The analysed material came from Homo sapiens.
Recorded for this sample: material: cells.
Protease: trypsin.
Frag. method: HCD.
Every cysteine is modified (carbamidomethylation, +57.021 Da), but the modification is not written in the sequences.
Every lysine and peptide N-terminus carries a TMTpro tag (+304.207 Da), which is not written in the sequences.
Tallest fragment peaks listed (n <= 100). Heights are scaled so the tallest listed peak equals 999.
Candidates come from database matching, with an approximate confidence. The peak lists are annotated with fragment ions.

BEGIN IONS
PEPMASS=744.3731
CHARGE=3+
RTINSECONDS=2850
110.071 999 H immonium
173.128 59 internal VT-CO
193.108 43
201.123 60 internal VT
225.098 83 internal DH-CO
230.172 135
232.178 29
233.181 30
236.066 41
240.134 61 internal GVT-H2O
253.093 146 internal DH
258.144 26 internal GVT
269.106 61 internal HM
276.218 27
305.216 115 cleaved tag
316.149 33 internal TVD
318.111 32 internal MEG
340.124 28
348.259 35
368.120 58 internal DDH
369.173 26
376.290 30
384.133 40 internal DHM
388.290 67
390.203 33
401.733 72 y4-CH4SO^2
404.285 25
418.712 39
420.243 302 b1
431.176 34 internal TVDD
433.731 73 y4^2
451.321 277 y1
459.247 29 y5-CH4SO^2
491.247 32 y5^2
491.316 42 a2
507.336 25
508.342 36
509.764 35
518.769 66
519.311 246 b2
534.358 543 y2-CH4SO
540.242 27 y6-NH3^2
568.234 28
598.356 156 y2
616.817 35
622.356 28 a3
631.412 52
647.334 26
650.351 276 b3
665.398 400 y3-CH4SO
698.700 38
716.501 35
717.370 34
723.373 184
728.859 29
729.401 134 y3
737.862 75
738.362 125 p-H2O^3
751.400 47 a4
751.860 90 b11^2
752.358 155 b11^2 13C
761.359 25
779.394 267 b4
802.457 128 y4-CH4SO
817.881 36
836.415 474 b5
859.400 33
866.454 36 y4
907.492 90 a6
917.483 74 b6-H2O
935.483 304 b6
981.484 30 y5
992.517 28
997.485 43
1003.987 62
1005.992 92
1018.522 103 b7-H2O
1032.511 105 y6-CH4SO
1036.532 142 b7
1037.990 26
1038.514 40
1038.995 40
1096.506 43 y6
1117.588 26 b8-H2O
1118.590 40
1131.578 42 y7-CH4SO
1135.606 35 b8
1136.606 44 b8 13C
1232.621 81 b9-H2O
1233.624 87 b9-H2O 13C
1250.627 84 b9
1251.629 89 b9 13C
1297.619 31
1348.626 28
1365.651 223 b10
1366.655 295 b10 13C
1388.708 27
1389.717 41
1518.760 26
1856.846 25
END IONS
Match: DVMEGVTVDDHMM[+15.9949]K (prob. 98%)
Theoretical neutral mass: 2230.0929 Da; Matched intensity: 80%; Cleavages seen: 13 of 13; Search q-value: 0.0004; Protein match: DBIRD complex subunit ZNF326 (ZNF326, Q5BKZ1); Precursor neutral mass: 2230.097 Da; Residues whose order the peaks leave open: none